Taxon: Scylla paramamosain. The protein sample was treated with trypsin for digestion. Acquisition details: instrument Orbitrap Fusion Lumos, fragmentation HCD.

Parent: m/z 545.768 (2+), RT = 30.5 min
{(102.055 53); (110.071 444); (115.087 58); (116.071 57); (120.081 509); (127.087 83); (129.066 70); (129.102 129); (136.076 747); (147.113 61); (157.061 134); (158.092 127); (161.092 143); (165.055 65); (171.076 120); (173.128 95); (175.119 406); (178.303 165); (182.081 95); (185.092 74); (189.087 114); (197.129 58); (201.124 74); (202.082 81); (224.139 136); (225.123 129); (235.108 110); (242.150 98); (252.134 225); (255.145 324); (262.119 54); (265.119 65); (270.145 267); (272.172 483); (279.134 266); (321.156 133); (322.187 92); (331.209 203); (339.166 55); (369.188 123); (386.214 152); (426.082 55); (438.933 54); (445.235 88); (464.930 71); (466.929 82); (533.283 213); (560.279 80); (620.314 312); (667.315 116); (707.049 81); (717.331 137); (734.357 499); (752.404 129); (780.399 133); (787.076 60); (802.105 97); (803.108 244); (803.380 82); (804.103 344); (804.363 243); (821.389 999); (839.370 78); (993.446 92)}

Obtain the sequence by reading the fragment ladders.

Precursor m/z 545.768, charge 2+, neutral mass 1089.521 Da.

y ions: C-terminus first, starting mass water plus a proton (19.018):
y1 175.119: +156.101 = R
y2 272.172: +97.053 = P
y3 386.214: +114.042 = N
y4 533.283: +147.069 = F
y5 620.314: +87.031 = S
y6 734.357: +114.043 = N
y7 821.389: +87.032 = S
Taking the last y ion from MH+ leaves 269.14 = a gap, left open

b series | from N-terminus | start H+ (1.007):
b1 157.061: +156.054 = Q with the terminal +27.99
b2 270.145: +113.084 = L/I

Peptide match (fo)-QLSNSFNPR; calc. mass 1089.520 Da. Caveat: nothing in these steps tells L from I.

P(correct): 90%
Peak assignments: 120.08 is F immonium; 129.07 is a(1); 157.06 is b(1); 158.09 is y(1)-NH3; 173.13 is int LS-CO; 175.12 is y(1); 201.12 is int LS; 202.08 is int SN; 235.11 is int SF; 242.15 is a(2); 252.13 is b(2)-H2O; 255.15 is y(2)-NH3; 262.12 is int FN; 270.15 is b(2); 272.17 is y(2); 339.17 is b(3)-H2O; 369.19 is y(3)-NH3; 386.21 is y(3); 533.28 is y(4); 620.31 is y(5); 717.33 is y(6)-NH3; 734.36 is y(6); 803.38 is y(7)-H2O; 804.36 is y(7)-NH3; 821.39 is y(7)